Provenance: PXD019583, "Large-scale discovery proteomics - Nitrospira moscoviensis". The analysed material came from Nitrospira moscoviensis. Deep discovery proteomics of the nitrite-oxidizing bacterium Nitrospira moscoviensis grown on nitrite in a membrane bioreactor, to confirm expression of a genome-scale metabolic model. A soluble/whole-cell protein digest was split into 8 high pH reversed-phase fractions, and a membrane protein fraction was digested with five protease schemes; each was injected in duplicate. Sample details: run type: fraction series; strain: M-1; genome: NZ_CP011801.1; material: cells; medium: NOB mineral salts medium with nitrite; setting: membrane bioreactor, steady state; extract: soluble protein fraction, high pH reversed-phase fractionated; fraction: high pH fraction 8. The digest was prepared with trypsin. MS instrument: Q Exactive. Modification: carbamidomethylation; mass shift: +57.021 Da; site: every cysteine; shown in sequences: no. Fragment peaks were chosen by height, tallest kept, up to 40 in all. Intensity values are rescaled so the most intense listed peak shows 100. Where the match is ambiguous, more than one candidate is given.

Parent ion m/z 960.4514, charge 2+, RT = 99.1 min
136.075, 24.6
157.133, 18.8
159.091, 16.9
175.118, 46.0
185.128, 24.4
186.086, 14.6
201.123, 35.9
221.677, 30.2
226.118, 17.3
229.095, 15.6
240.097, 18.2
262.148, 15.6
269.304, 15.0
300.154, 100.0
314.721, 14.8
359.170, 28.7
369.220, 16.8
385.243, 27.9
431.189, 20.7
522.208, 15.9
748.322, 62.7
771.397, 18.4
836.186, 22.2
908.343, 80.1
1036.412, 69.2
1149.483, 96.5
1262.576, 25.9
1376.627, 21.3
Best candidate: AIDLMNLLQCPMCQGR, probability 0.99
Formula: C78H134N24O24S4
Mass error: -0.2 ppm
Backbone bonds with an ion: 9 of 15
Source protein: Methyltransferase type 11 domain-containing protein (NITMOv2_3505, A0A0K2GH13)
Residues: 242-257
Taxon: Nitrospira moscoviensis
Residues whose order the peaks leave open: A1-I2, L4-M5, P11-G15
Peak assignments:
300.154 b3
1149.483 y9
908.343 y7
1036.412 y8
748.322 y6
175.118 y1
1262.576 y10
185.128 b2
1376.627 y11
157.133 a2
771.397 b7
186.086 int(QG)